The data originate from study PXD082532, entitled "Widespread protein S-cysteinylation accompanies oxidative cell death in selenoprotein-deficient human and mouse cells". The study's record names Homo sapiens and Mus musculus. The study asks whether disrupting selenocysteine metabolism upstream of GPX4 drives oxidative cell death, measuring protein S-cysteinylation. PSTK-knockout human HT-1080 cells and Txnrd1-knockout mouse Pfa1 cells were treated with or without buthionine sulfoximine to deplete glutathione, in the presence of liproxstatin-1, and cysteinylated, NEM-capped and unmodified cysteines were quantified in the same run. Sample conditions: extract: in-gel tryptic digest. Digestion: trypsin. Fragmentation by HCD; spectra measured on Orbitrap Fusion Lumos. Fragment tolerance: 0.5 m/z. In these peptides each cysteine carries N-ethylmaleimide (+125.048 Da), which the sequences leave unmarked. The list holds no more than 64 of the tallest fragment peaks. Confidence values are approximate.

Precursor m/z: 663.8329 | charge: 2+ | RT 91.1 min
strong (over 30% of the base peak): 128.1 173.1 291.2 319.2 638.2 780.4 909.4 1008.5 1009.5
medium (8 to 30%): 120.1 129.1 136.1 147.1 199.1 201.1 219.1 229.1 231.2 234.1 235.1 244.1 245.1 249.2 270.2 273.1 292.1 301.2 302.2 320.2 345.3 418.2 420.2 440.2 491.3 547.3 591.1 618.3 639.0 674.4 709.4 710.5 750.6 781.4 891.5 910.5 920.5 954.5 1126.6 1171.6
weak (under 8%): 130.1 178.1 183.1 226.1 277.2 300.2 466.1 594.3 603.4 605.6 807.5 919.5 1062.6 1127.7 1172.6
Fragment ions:
- 120.1: imm. F
- 128.1: a1
- 136.1: imm. Y
- 147.1: y1
- 234.1: y2
- 291.2: a2
- 301.2: b2-H2O
- 319.2: b2
- 418.2: b3
- 420.2: y4
- 491.3: y5
- 547.3: b4
- 618.3: b5
- 638.2: y6
- 639.0: y6 M+1
- 709.4: y7
- 710.5: y7 M+1
- 780.4: y8
- 781.4: y8 M+1
- 891.5: y9-H2O
- 909.4: y9
- 910.5: y9 M+1
- 1008.5: y10
- 1009.5: y10 M+1
- 1171.6: y11
- 1172.6: y11 M+1
Best hit: (+42.01)-LYVEAAFAGESK
Assignment confidence: moderate
Close rivals: none in contention